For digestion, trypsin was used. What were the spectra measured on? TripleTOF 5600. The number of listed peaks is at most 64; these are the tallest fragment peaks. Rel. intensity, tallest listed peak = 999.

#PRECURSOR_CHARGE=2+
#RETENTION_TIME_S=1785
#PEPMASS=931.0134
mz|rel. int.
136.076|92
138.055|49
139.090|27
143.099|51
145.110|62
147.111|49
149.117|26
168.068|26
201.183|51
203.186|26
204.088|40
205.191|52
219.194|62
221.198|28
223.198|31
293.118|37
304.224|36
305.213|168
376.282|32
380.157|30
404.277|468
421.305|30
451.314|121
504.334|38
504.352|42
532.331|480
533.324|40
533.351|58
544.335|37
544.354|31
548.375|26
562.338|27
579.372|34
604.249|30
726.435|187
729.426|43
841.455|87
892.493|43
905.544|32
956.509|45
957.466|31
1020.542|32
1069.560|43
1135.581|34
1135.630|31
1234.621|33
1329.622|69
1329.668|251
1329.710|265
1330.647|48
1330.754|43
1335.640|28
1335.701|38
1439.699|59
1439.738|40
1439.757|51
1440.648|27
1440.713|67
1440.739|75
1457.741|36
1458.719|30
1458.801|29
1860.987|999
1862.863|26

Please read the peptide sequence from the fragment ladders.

Taking the precursor at m/z 931.0134 with its charge of 2+, we get a neutral mass of 1860.012 Da.

The y-ion series, read from the C-terminus, with a start of 19.018 (water plus a proton):
y1 451.314: +432.296 = K(+304.21)
y2 579.372: +128.058 = Q
y3 726.435: +147.063 = F
y4 841.455: +115.020 = D
y6 1069.560: +228.105 = a mass that would fit D + L/I, or E + V, or M + P, or N + N
y ion 1457.741: +388.181 = an unread stretch
From the end of the y ladder to the whole peptide (MH+): 403.28 = V with the terminal +304.21

The b-ion series, read from the N-terminus, with a start of 1.007 (one proton):
b1 404.277: +403.270 = V with the terminal +304.21
b2 532.331: +128.054 = Q
b ion 905.544: +373.213 = an unread stretch
b ion 1135.581: +230.037 = possibly D + D
The whole peptide (MH+ - H2O) lies 707.43 above the last b ion, matching an unread stretch

Between the cleavages of b 532.331 and y 1069.560, by the precursor mass: 260.14 = a mass that would fit F + L/I, or L/I + M(+15.99), or P + Y
Between the cleavages of b 905.544 and y 1069.560, by the precursor mass: 113.08 = L/I
Between the cleavages of b 905.544 and y 841.455, by the precursor mass: 115.03 = D

Reading, N- to C-terminus: [iTRAQ8plex]-VQ<gap 260.14>LDDFQK[iTRAQ8plex] (unresolved stretches are given as masses). Any L could be I.

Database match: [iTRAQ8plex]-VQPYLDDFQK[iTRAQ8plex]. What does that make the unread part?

- PY: calculated 260.116, observed 260.14
Whole peptide: calculated 1860.024 Da, measured 1860.012.

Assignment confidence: 0.99
Ions assigned: 532.331 b2, 404.277 b1, 1329.710 y8, 726.435 y3, 451.314 y1, 136.076 imm Y, 841.455 y4, 1440.739 y9-NH3, 956.509 y5, 1069.560 y6, 1439.738 y9-H2O, 504.334 a2, 1457.741 y9, 1135.581 b7, 579.372 y2, 376.282 a1, 905.544 b5, 1020.542 b6, 562.338 y2-NH3